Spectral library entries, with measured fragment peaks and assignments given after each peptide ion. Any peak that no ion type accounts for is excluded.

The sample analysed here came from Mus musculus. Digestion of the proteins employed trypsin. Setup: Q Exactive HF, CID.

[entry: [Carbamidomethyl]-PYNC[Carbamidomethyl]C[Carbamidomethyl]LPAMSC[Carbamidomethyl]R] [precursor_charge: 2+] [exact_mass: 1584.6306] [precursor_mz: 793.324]
m/z	Abundance [%]	Annotation
290.150	13	a2
318.146	14	b2
422.181	19	y3
432.186	13	b3
553.219	9	y4
592.217	16	b4
624.271	9	y5
721.314	84	y6
752.248	19	b5
784.313	10	prec-H2O^2
834.391	18	y7
848.318	8	b6-NH3
865.338	9	b6
994.416	8	y8
1154.455	14	y9
1268.518	8	y10
1269.523	9	y10 iso1
1431.588	7	y11
1585.641	100	prec
Conf.: 0.85